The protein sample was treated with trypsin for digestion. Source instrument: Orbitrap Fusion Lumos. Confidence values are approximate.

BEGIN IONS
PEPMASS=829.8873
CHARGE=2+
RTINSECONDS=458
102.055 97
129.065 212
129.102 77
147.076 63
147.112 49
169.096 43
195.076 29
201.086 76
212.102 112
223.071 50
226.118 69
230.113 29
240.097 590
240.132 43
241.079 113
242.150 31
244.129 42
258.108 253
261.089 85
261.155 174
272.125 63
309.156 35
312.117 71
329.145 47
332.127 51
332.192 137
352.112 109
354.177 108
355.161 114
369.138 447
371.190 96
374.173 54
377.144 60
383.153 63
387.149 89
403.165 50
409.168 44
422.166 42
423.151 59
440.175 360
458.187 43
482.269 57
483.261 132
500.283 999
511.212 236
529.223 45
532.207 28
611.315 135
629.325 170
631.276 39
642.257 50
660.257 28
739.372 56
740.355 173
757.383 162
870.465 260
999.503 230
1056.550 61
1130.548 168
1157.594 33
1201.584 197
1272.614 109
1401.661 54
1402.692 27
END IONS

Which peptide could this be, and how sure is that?
EQEAAMEIQEPAANK (99%)

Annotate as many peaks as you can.
102.055 = a1 | 129.102 = y1-18 | 147.112 = y1 | 169.096 = int(PA) | 201.086 = int(EA) | 230.113 = a2 | 240.097 = b2-18 | 240.132 = int(PAA) | 241.079 = b2-17 | 242.150 = int(IQ) | 244.129 = y2-17 | 258.108 = b2 | 261.089 = int(ME) | 261.155 = y2 | 272.125 = int(EAA) | 329.145 = int(QEA) | 332.127 = int(AME) | 332.192 = y3 | 354.177 = int(PAAN) | 355.161 = int(QEP) | 369.138 = b3-18 | 371.190 = int(EIQ) | 374.173 = int(MEI) | 387.149 = b3 | 403.165 = int(EAAM) | 440.175 = b4-18 | 458.187 = b4 | 500.283 = y5 | 511.212 = b5-18 | 529.223 = b5 | 611.315 = y6-18 | 629.325 = y6 | 642.257 = b6-18 | 739.372 = y7-18 | 740.355 = y7-17 | 757.383 = y7 | 870.465 = y8 | 999.503 = y9 | 1130.548 = y10 | 1201.584 = y11 | 1272.614 = y12 | 1401.661 = y13

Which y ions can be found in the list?
y1, y2, y3, y5, y6, y7, y8, y9, y10, y11, y12 and y13.